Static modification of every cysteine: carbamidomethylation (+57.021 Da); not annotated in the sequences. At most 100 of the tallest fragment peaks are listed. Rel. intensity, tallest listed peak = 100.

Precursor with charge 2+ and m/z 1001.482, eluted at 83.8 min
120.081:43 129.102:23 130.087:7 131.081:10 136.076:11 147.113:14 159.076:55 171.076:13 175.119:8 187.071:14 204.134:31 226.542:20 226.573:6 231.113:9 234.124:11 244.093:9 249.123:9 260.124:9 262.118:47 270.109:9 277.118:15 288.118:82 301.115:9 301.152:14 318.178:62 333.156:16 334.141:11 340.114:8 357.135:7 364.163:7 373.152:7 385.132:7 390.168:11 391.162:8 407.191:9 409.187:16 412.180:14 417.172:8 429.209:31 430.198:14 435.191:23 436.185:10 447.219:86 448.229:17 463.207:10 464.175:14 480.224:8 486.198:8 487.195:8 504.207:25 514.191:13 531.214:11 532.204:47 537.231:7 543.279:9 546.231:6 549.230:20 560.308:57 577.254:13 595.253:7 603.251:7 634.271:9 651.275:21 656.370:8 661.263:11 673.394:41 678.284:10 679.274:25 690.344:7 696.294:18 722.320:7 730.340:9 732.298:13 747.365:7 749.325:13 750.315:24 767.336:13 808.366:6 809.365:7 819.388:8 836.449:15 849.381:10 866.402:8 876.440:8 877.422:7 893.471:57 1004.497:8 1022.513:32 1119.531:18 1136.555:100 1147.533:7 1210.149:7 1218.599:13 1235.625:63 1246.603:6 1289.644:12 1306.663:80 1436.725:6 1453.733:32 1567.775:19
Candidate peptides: {"TGEFNFAVNEGYLIENGK": "very high"}
Formula: C90H132N22O30 | Calculated monoisotopic mass: 2000.9480 Da | Share of listed intensity explained: 79% | Backbone bonds with an ion: 16 of 17 | Protein match: Zn-dependent protease-like protein (Ferpe_1909, H9UEL5) | Position in protein: 385-402 | Organism: Fervidobacterium pennivorans | Termini: one end was not made by the enzyme
Peak identities:
immonium F 120.081
y1-H2O 129.102
y1-NH3 130.087
a2 131.081
immonium Y 136.076
y1 147.113
b2 159.076
internal GE 187.071
y2 204.134
internal FN-CO 234.124
internal NE 244.093
internal EF-CO 249.123
a3 260.124
internal FN 262.118
b3-H2O 270.109
internal EF 277.118
b3 288.118
internal NEG 301.115
y3-NH3 301.152
y3 318.178
internal NFA 333.156
internal GEF 334.141
internal EFN-H2O 373.152
internal EFN 391.162
a4 407.191
internal FNF 409.187
b4-H2O 417.172
y4-H2O 429.209
b4 435.191
y4 447.219
internal NEGY 464.175
internal FNFA 480.224
b5-H2O 531.214
b5-NH3 532.204
y5-NH3 543.279
b5 549.230
y5 560.308
y6 673.394
b6-H2O 678.284
b6-NH3 679.274
b6 696.294
b7-H2O 749.325
b7-NH3 750.315
b7 767.336
y7 836.449
b8-NH3 849.381
b8 866.402
y8-NH3 876.440
y8 893.471
y9-H2O 1004.497
y9 1022.513
y10-NH3 1119.531
y10 1136.555
y11-NH3 1218.599
y11 1235.625
y12-NH3 1289.644
y12 1306.663
y13 1453.733
y14 1567.775

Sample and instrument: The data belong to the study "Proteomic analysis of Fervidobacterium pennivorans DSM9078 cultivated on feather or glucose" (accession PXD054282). The sample analysed here came from Fervidobacterium pennivorans DSM 9078. Experimental condition: strain: DSM 9078; genome: CP003260. Proteolysis was carried out with trypsin. Mass spectrometer used: Orbitrap Exploris 480.